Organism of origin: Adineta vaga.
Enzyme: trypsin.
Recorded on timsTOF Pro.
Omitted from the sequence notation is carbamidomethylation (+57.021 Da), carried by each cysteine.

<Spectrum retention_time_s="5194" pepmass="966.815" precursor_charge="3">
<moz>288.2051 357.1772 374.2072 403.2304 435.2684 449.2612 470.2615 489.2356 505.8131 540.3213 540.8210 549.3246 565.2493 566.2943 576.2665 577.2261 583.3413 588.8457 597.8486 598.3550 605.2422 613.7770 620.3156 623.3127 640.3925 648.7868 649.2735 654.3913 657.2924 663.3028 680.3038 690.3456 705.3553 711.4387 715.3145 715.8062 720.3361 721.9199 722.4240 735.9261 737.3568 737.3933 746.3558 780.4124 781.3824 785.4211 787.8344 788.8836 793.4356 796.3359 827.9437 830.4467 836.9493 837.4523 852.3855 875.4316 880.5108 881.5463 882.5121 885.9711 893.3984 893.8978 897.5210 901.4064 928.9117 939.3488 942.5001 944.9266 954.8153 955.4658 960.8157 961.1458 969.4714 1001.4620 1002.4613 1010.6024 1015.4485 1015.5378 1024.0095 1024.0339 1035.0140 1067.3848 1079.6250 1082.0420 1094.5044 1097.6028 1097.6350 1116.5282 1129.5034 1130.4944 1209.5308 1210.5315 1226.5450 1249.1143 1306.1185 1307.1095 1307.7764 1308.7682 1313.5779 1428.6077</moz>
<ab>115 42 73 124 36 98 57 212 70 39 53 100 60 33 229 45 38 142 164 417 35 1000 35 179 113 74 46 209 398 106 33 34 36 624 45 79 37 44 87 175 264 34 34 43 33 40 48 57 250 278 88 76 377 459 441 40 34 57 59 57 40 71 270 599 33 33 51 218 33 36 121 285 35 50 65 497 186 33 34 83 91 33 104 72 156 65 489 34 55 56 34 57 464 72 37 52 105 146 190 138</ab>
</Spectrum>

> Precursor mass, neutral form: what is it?
It is 2897.423 Da, since (m/z − 1.00728) × 3 gives that value.

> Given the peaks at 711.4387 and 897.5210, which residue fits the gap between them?
Subtraction gives 186.0823, which matches the residue mass of tryptophan (W) (186.0793).

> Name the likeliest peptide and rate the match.
- KLGADIIWLSPIYDSPNYDNGYDIR, probability 99%

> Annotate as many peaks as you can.
288.2051 → y2
357.1772 → internal-LGAD
374.2072 → internal-PIY
403.2304 → y3
449.2612 → b8++
489.2356 → internal-PIYD
505.8131 → b9++
540.3213 → b10-H2O++
549.3246 → b10++
565.2493 → y9++
566.2943 → y4
576.2665 → internal-PIYDS
588.8457 → b11-H2O++
597.8486 → b11++
598.3550 → b6
613.7770 → y10++
623.3127 → y5
648.7868 → y11-NH3++
654.3913 → b12++
657.2924 → y11++
711.4387 → b7
720.3361 → y6-NH3
735.9261 → b13++
737.3568 → y6
787.8344 → y13-NH3++
793.4356 → b14++
796.3359 → y13++
827.9437 → b15-H2O++
836.9493 → b15++
837.4523 → b15++ isotope
852.3855 → y7
897.5210 → b8
901.4064 → y15++
942.5001 → b17++
944.9266 → y16++
960.8157 → precursor-H2O+++
961.1458 → precursor-NH3+++
1001.4620 → y17++
1010.6024 → b9
1015.4485 → y8
1024.0339 → b18++
1079.6250 → b10-H2O
1094.5044 → y18++
1097.6350 → b10
1129.5034 → y9
1209.5308 → y10-NH3
1226.5450 → y10
1306.1185 → b23++
1307.7764 → b12
1313.5779 → y11
1428.6077 → y12

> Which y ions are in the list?
y2, y3, y4, y5, y6, y7, y8, y9, y10, y11, y12, y13, y15, y16, y17 and y18.

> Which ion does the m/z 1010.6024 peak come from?
It is b9 at m/z 1010.6024: the first 9 residues (KLGADIIWL), charge 1+.

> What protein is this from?
Glycosyl hydrolase family 13 catalytic domain-containing protein (EDS130_LOCUS3052, A0A813QER8, Adineta ricciae), residues 75 to 99; it is shared, with other genes numbering 8.